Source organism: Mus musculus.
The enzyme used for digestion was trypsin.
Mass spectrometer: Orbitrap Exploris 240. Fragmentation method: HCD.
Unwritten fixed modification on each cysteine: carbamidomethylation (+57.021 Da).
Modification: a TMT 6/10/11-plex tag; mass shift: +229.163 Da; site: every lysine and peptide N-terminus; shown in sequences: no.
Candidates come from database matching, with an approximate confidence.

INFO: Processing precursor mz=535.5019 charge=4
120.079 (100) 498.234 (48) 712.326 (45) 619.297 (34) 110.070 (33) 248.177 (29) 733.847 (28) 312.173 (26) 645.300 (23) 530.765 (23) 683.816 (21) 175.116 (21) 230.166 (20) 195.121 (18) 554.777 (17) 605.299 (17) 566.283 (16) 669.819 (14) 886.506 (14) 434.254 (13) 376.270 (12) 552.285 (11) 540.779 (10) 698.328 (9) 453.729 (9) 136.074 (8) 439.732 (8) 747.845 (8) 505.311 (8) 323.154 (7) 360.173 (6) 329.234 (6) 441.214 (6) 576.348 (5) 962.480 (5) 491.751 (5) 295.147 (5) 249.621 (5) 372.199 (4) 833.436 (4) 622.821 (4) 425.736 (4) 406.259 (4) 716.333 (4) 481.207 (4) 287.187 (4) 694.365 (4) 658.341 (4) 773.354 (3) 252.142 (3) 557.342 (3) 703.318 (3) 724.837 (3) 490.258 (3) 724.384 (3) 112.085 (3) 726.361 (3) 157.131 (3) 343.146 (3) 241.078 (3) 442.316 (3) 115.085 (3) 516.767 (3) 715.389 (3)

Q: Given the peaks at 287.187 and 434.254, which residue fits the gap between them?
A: The match is phenylalanine (F): gap 147.067, residue mass 147.068.

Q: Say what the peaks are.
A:
110.070 immonium H
112.085 immonium R-NH3
120.079 immonium F
136.074 immonium Y
175.116 y1
230.166 whole tag
249.621 y4++
287.187 b1
295.147 y2-NH3
312.173 y2
323.154 y5++
406.259 a2
425.736 b5++
434.254 b2
441.214 y3
481.207 y4-NH3
490.258 b6++
498.234 y4
554.777 b7++
619.297 b8++
645.300 y5
683.816 b9++
694.365 b4
698.328 y6-H2O
703.318 b10-H2O++
712.326 b10++
716.333 y6
747.845 b11++
773.354 y7
833.436 b5-NH3
962.480 b6-NH3

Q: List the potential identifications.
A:
- GFPYREEEEGAFGEHR: 99%

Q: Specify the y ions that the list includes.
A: y1, y2, y3, y4, y5, y6 and y7.

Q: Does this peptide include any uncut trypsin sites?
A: Missed cleavage count: 1; located after R5.